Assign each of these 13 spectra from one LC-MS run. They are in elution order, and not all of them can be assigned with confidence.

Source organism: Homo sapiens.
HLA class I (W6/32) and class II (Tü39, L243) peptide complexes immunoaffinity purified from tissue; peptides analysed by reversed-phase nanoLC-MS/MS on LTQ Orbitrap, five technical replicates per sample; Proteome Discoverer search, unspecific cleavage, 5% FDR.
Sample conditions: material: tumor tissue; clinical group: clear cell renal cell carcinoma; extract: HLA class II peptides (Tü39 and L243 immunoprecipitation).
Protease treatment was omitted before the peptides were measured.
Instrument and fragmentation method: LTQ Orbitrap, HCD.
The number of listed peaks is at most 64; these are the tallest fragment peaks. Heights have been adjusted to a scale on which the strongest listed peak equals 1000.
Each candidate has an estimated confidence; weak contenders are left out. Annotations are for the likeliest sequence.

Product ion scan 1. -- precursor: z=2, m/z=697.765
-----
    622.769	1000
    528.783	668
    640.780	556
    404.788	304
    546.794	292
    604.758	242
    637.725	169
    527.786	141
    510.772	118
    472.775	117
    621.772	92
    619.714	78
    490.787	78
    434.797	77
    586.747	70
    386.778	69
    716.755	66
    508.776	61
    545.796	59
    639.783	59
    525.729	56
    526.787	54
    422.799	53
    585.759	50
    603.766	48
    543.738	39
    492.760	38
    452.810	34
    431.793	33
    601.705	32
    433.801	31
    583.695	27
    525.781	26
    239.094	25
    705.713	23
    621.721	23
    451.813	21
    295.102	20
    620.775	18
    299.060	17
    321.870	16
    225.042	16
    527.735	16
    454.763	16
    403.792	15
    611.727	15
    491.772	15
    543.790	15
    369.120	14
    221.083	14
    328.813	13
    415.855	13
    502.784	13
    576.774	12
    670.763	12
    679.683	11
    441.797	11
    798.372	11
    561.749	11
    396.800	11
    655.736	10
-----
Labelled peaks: nothing assigned
Likeliest peptide: unidentified

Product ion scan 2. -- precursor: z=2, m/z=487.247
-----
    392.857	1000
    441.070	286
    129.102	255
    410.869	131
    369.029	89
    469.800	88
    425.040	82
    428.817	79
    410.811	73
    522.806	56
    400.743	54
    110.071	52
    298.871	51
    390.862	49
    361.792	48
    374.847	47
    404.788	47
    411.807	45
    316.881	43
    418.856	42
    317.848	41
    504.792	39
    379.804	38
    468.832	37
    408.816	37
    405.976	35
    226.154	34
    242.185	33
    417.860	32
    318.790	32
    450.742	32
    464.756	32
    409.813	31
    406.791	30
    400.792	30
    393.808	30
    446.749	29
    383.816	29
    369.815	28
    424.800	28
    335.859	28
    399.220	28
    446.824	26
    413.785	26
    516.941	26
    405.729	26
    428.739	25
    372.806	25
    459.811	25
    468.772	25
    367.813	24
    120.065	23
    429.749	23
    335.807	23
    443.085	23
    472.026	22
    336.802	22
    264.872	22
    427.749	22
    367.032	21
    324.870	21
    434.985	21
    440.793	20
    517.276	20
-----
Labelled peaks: nothing assigned
Likeliest peptide: no confident match

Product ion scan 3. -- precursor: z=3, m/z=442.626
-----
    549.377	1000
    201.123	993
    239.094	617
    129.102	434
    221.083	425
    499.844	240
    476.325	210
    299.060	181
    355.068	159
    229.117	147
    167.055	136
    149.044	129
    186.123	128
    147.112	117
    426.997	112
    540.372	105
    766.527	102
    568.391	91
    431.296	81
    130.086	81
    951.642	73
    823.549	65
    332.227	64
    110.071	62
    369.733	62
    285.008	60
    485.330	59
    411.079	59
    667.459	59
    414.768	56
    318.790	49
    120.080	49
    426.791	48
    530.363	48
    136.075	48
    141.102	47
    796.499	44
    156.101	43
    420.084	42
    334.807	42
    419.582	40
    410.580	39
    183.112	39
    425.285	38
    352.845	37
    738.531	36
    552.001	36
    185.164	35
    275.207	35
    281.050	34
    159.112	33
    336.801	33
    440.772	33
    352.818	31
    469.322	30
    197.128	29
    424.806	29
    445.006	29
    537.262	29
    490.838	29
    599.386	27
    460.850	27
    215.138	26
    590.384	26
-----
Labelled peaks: 147.112 y(1) | 275.207 y(2) | 332.227 y(3) | 431.296 y(4) | 530.363 y(5) | 499.844 y(9)^2 | 549.377 y(10)^2 | 229.117 b(2) | 796.499 b(7) | 590.384 b(11)^2 | 129.102 y(1)-H2O | 130.086 y(1)-NH3 | 201.123 a(2) | 469.322 IRAK internal
Likeliest peptide: DIVIRAKVVGKK (98%)
Residues whose order the peaks leave open: D1-I2, I4-K7

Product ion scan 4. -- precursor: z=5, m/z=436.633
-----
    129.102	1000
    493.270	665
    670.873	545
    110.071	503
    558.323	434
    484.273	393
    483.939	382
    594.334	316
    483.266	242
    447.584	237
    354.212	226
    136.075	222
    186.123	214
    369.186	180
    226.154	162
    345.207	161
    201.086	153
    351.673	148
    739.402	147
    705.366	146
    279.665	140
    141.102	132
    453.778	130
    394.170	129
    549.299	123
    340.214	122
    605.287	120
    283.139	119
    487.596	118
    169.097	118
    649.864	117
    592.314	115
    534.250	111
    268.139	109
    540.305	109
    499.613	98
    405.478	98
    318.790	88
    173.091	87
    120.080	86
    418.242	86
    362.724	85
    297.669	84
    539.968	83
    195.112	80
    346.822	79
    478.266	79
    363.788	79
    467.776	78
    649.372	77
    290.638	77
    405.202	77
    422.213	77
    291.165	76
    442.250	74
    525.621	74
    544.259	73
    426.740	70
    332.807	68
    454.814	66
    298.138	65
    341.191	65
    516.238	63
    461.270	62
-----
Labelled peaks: 291.165 y(3) | 534.250 y(5) | 605.287 y(6) | 351.673 y(7)^2 | 268.139 b(2) | 369.186 b(3) | 594.334 b(5) | 297.669 b(5)^2 | 354.212 b(6)^2 | 418.242 b(7)^2 | 467.776 b(8)^2 | 670.873 b(11)^2 | 447.584 b(11)^3 | 739.402 b(12)^2 | 493.270 b(12)^3 | 525.621 b(13)^3 | 592.314 b(15)^3 | 516.238 y(5)-H2O | 345.207 b(6)-H2O^2 | 540.305 b(9)-H2O^2 | 341.191 a(3) | 141.102 PA-CO internal | 169.097 PA internal | 173.091 AE-CO internal | 186.123 GK internal | 201.086 AE internal | 226.154 PK internal | 298.138 PAE internal | 544.259 YSRH internal | 110.071 imm. H | 136.075 imm. Y
Likeliest peptide: [-17.0265]-QRTPKIQVYSRHPAENGKS (99%)
Residues whose order the peaks leave open: Q1-R2, P4-K5, Y9-R11, G17-S19

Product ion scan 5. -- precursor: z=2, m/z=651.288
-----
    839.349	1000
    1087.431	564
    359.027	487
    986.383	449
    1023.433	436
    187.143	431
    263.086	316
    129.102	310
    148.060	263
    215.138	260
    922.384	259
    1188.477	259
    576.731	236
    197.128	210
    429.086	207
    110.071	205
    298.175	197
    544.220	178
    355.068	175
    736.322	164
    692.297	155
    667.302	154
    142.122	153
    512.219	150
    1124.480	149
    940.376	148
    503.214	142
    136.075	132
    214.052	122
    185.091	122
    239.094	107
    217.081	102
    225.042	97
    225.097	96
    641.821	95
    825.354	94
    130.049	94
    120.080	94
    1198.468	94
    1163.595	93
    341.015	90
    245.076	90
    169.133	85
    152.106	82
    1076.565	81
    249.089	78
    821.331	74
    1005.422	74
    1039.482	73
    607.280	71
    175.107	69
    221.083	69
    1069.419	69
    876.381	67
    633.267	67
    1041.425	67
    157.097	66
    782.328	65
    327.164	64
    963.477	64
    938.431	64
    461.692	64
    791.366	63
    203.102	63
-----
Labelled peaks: nothing assigned
Likeliest peptide: unknown

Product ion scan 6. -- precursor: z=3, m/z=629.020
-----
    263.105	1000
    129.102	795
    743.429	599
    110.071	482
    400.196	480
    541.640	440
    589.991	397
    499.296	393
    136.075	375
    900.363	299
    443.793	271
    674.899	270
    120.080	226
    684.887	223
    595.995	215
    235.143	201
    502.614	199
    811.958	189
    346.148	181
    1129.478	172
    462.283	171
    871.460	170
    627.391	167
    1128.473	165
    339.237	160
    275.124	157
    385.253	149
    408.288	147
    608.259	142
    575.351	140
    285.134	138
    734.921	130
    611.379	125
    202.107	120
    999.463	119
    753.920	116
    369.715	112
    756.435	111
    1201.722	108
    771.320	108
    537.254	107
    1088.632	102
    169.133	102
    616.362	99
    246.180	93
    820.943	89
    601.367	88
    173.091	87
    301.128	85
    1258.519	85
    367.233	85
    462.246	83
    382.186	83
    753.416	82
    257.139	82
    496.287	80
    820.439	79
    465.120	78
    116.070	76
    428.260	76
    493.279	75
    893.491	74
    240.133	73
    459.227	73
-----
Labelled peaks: 246.180 y(2) | 443.793 y(8)^2 | 1088.632 y(10) | 1201.722 y(11) | 601.367 y(11)^2 | 674.899 y(12)^2 | 743.429 y(13)^2 | 811.958 y(14)^2 | 541.640 y(14)^3 | 893.491 y(15)^2 | 595.995 y(15)^3 | 400.196 b(3) | 537.254 b(4) | 999.463 b(8) | 820.439 b(14)^2 | 734.921 y(13)-NH3^2 | 382.186 b(3)-H2O | 235.143 a(2) | 110.071 imm. H | 120.080 imm. F | 136.075 imm. Y | 820.943 b(14)^2+i
Likeliest peptide: VYHHFISDGVRKSLKV (99%)
Residues whose order the peaks leave open: S7-D8, G9-L14, K15-V16
Looks chimeric with: RGQYCYELDEKAVRPG (3+, m/z 628.64): 173.091 y(2) | 428.260 y(4) | 499.296 y(5) | 608.259 b(5) | 627.391 y(6) | 756.435 y(7) | 771.320 b(6) | 871.460 y(8) | 900.363 b(7) | 1128.473 b(9)

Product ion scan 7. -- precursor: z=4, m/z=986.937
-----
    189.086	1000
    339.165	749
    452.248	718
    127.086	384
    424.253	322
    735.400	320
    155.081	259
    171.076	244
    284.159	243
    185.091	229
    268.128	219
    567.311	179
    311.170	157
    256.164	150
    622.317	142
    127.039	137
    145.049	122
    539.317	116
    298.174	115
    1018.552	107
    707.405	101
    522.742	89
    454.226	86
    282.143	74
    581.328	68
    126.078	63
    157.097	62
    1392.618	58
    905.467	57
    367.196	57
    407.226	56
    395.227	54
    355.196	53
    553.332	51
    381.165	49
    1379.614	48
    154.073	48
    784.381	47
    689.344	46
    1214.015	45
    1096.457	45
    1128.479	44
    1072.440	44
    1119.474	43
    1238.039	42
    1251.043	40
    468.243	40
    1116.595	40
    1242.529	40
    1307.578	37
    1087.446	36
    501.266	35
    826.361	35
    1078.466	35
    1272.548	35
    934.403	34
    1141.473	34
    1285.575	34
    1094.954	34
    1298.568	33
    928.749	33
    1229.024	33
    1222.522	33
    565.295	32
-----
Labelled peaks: nothing assigned
Likeliest peptide: unidentified

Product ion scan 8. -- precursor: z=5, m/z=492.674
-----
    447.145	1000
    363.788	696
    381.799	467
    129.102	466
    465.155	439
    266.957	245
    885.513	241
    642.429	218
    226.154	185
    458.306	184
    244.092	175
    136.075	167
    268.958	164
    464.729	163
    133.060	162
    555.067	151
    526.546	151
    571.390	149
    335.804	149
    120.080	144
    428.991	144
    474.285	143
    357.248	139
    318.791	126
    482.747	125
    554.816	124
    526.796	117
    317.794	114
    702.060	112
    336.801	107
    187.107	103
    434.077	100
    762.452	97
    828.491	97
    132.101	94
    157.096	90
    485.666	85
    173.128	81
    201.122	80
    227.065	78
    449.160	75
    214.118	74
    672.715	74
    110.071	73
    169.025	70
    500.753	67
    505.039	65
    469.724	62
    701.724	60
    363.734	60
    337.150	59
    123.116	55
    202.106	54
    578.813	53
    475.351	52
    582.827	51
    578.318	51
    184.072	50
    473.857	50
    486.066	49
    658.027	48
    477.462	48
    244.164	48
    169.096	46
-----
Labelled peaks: 132.101 y(1) | 357.248 y(3) | 762.452 y(6) | 672.715 y(16)^3 | 701.724 y(17)^3 | 244.092 b(2) | 227.065 b(2)-NH3 | 110.071 imm. H | 136.075 imm. Y | 702.060 y(17)^3+i
Likeliest peptide: DQLSHLRQYEKSIVNYKPKI (90%)
Residues whose order the peaks leave open: D1-Q2, H5-V14, N15-K17, P18-K19

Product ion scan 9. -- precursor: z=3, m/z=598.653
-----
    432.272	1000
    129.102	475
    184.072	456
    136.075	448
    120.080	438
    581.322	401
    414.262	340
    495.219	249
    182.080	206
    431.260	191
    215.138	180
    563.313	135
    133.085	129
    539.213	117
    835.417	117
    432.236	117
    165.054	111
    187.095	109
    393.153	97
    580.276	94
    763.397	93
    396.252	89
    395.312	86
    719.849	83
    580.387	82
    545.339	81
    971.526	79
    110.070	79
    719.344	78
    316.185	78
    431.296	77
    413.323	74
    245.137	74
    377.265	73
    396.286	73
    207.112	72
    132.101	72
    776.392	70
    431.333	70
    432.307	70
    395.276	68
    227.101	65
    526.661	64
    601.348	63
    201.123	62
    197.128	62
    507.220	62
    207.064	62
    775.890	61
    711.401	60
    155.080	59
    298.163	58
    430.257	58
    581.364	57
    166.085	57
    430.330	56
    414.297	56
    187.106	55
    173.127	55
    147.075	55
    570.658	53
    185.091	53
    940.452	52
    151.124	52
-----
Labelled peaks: nothing assigned
Likeliest peptide: no peptide assigned

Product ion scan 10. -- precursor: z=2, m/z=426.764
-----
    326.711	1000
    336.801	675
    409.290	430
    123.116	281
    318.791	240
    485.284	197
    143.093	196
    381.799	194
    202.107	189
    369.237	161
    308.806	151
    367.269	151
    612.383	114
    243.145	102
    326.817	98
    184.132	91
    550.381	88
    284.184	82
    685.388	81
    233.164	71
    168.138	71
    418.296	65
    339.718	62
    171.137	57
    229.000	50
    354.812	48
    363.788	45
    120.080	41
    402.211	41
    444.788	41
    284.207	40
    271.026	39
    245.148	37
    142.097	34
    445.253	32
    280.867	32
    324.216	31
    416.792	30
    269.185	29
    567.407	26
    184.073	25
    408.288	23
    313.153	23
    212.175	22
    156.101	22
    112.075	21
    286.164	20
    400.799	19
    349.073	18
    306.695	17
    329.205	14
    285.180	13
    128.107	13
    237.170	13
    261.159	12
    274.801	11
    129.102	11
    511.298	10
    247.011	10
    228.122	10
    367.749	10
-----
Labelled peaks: nothing assigned
Likeliest peptide: unassigned

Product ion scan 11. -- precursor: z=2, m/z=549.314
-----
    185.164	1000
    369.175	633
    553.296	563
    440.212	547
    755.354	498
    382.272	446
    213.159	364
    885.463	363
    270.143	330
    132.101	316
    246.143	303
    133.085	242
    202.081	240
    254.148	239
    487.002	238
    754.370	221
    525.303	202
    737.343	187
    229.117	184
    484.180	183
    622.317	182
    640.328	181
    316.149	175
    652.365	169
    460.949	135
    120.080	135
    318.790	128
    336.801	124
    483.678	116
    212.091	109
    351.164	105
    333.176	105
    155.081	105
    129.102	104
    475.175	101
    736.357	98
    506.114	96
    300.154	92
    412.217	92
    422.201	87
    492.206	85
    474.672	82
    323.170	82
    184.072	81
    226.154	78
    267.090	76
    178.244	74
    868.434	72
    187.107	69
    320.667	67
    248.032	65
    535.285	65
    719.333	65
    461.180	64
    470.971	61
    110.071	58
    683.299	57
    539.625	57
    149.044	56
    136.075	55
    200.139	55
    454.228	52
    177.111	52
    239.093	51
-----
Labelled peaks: 132.101 y(1) | 246.143 y(3) | 229.117 b(2) | 440.212 b(5) | 553.296 b(6) | 640.328 b(7) | 422.201 b(5)-H2O | 535.285 b(6)-H2O | 622.317 b(7)-H2O | 412.217 a(5) | 525.303 a(6)
Likeliest peptide: DLGPGLSVLGGL (95%)
Residues whose order the peaks leave open: D1-L2, G3-G5, V8-L9

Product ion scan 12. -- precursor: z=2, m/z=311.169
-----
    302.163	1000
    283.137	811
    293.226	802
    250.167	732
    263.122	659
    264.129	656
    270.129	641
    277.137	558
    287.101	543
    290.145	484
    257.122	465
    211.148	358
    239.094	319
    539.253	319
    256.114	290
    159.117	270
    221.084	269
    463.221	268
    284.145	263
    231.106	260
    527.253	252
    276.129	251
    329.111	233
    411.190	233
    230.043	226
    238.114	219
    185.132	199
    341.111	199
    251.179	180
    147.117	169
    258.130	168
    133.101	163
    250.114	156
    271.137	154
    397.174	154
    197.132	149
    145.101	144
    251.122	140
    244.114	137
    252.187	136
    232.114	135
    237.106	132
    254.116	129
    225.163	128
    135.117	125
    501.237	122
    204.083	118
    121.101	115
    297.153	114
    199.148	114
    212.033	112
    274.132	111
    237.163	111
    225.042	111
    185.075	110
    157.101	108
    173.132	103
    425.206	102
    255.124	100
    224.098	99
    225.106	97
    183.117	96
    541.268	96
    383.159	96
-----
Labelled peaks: nothing assigned
Likeliest peptide: no reliable match

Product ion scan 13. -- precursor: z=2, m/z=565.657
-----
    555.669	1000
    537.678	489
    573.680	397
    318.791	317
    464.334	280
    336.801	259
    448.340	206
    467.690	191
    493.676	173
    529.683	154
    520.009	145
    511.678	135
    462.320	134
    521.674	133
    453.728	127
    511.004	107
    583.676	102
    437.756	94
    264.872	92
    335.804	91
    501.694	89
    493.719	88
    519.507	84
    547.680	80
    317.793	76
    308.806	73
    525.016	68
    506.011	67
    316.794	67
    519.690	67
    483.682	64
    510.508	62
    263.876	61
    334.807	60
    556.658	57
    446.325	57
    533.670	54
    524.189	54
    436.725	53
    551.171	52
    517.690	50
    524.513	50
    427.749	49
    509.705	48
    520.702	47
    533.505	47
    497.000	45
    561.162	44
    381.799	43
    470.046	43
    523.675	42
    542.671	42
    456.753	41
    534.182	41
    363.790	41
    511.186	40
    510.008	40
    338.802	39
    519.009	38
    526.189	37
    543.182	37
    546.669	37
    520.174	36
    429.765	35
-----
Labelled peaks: nothing assigned
Likeliest peptide: no reliable match